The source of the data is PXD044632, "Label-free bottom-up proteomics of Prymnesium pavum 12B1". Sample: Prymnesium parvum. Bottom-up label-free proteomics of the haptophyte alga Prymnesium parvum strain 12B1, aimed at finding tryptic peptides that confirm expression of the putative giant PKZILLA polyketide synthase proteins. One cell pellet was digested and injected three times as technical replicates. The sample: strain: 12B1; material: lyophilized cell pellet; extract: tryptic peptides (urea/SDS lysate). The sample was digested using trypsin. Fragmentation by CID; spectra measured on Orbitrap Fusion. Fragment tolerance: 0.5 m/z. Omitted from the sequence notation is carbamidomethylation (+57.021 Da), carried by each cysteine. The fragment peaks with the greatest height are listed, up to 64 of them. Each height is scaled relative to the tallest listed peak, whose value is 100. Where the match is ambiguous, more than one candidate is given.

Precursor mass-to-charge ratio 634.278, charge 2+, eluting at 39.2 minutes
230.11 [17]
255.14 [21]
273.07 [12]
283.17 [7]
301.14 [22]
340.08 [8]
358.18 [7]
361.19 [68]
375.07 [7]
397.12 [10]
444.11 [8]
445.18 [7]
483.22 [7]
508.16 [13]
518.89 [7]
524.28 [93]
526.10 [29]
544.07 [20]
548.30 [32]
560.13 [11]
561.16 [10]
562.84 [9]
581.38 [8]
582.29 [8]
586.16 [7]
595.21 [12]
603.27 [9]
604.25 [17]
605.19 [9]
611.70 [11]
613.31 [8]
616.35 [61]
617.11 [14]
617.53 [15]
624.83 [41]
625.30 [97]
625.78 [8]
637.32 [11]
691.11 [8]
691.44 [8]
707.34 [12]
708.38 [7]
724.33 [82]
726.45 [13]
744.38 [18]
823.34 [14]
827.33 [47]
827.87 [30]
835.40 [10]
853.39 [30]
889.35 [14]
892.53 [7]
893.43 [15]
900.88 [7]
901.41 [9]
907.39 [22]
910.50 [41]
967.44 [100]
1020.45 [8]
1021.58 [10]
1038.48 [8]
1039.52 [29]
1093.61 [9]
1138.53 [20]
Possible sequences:
  GDGAGGESIYGER, probability 0.99
Modified residues: none; Calculated mass: 1266.5477 Da; Bond coverage: 9 of 12; Protein match: peptidylprolyl isomerase (AB1Y20_002323, A0AB34J878); Position in protein: 235-247; Taxon: Prymnesium parvum; Measured neutral mass: 1266.541 Da; Stretches of unproven order: G1-D2, G11-R13
Explained peaks: 230.11 [b(3)]; 273.07 [a(4)]; 283.17 [b(4)-H2O]; 301.14 [b(4)]; 340.08 [b(5)-H2O]; 358.18 [b(5)]; 361.19 [y(3)]; 397.12 [b(6)-H2O]; 524.28 [y(4)]; 526.10 [b(7)-H2O]; 544.07 [b(7)]; 548.30 [y(11)++]; 603.27 [a(8)]; 613.31 [b(8)-H2O]; 625.30 [prec-H2O++]; 637.32 [y(5)]; 707.34 [y(6)-NH3]; 708.38 [y(6)-NH3 isotope]; 724.33 [y(6)]; 744.38 [b(9)]; 835.40 [y(7)-H2O]; 853.39 [y(7)]; 889.35 [b(10)-H2O]; 892.53 [y(8)-H2O]; 893.43 [y(8)-NH3]; 907.39 [b(10)]; 910.50 [y(8)]; 967.44 [y(9)]; 1020.45 [y(10)-H2O]; 1038.48 [y(10)]